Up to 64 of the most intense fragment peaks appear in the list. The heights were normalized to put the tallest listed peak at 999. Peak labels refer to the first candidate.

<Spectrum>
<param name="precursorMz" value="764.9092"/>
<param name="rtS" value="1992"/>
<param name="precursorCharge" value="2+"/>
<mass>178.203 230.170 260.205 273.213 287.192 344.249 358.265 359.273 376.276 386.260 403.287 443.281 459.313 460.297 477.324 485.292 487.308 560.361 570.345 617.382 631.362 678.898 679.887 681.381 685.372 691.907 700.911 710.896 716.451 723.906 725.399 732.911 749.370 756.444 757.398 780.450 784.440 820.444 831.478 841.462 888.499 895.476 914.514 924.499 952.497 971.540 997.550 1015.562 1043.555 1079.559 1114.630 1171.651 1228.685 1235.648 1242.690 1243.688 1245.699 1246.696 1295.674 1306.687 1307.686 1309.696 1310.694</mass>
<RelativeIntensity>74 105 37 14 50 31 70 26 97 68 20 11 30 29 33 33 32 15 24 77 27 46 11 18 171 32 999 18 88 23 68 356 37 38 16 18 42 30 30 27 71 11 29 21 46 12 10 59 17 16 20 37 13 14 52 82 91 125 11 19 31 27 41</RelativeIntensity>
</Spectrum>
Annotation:
ion	m/z
cleaved tag	230.17
b1	287.19
a2	358.27
y1	376.28
b2	386.26
a3	459.31
y2-NH3	460.30
y2	477.32
b3	487.31
y3-CH4SO	560.36
b4-CH4SO	570.35
y4-CH4SO	617.38
y4	681.38
b5-CH4SO	685.37
y5-CH4SO	716.45
prec-CH4SO^2	732.91
b5	749.37
y5	780.45
b6-CH4SO	784.44
y6-CH4SO	831.48
b7-CH4SO	841.46
y6	895.48
y8-CH4SO	1079.56
Putative peptide: [+229.1629]-GVTM[+15.9949]DVGM[+15.9949]TK[+229.1629]
Match confidence: highly likely, 90%
Elemental formula: C58[13C]8H115N13[15N]2O21S2
Precursor error: -0.3 ppm
Bond coverage: 8 of 9
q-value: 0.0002
Taxon: Mus musculus

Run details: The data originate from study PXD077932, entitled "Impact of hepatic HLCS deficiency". Species of origin: Mus musculus. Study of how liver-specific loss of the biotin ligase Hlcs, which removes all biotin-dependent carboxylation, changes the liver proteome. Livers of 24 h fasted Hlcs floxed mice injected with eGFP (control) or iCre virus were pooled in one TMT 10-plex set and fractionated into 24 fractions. Sample conditions: run type: fraction series; material: liver; genotype: Hlcs floxed; time: 24 h fasted; tmt mix: eGFP-injected control and iCre-injected Hlcs liver knockout; fraction: 13. Cleavage enzyme: trypsin. Mass spectrometer Orbitrap Fusion Lumos, fragmentation HCD.